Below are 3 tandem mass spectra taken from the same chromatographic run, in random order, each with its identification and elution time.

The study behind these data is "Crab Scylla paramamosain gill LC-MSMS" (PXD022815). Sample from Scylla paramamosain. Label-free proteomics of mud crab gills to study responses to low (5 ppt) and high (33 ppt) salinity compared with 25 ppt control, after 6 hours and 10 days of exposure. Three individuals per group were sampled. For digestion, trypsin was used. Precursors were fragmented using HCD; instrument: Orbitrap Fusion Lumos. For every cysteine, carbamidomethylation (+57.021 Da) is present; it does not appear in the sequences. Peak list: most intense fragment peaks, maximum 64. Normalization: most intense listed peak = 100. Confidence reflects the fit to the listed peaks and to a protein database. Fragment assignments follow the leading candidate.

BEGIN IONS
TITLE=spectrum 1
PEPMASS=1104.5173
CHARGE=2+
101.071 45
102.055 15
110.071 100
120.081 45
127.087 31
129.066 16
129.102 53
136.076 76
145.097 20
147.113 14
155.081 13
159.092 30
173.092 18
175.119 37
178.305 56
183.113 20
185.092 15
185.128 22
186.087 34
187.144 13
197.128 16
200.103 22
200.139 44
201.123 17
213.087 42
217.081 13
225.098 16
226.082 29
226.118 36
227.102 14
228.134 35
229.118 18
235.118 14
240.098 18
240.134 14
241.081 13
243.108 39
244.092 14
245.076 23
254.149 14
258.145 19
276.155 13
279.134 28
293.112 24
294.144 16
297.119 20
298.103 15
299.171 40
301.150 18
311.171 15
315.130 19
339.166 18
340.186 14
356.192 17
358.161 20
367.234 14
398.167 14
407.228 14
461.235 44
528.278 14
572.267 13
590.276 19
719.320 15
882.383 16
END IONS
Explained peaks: 101.071 imm Q, 102.055 imm E, 129.102 y1-H2O, 136.076 imm Y, 145.097 a2, 147.113 y1, 155.081 b2-H2O, 173.092 b2, 258.145 y2-H2O, 276.155 y2, 297.119 internal-EGQ-H2O, 301.150 b3, 315.130 internal-EGQ, 356.192 internal-QNL, 358.161 internal-IDE, 398.167 b4-NH3, 461.235 y4, 528.278 b5, 572.267 y5-H2O, 590.276 y5, 719.320 y6, 882.383 y7
Assignment: TAQNLIDEIQAEYEEGQEK - 0.99
Elution time: 54.6 minutes

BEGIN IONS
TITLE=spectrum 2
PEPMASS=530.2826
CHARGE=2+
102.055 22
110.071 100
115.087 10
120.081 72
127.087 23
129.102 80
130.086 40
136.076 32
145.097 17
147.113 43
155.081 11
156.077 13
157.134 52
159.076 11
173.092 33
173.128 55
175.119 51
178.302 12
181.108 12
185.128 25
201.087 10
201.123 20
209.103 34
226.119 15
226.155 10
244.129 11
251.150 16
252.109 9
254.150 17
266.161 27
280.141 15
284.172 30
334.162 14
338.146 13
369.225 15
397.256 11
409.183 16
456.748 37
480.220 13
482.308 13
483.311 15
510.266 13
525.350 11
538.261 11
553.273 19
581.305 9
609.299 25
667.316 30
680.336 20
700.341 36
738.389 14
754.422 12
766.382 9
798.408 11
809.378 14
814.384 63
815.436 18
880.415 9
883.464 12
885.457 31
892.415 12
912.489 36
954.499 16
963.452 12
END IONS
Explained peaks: 120.081 imm F, 129.102 y1-H2O, 130.086 y1-NH3, 147.113 y1, 456.748 y8^2+, 553.273 internal-PSRPD, 667.316 internal-PSRPDN, 700.341 b6, 798.408 y7-NH3, 814.384 b7, 815.436 y7, 912.489 y8
Assignment: FPSRPDNVK - 0.99
Elution time: 17.7 minutes

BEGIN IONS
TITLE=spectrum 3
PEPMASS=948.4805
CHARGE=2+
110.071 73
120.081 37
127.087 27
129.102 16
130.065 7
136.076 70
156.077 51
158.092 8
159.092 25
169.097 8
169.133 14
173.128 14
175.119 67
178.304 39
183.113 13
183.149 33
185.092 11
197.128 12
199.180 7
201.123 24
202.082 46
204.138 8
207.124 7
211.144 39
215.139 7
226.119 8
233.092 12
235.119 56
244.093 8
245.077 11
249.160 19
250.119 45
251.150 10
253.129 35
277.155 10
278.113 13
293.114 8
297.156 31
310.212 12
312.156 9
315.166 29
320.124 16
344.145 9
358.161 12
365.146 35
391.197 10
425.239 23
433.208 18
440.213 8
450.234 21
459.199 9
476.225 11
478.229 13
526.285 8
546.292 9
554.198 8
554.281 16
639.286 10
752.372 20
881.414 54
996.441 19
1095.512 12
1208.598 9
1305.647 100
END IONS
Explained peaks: 136.076 imm Y, 158.092 y1-NH3, 159.092 imm W, 173.128 a2, 175.119 y1, 183.113 b2-H2O, 201.123 b2, 297.156 b3-H2O, 310.212 internal-PLV, 315.166 b3, 344.145 internal-VDE, 358.161 internal-DEL, 365.146 internal-SNY, 391.197 internal-NYL, 425.239 internal-PLVD, 450.234 a4, 459.199 y3-NH3, 476.225 y3, 478.229 b4, 554.281 internal-PLVDE, 639.286 y4, 752.372 y5, 881.414 y6, 996.441 y7, 1095.512 y8, 1208.598 y9, 1305.647 y10
Assignment: LSNYLPLVDELYWDR - 0.99
Elution time: 59.7 minutes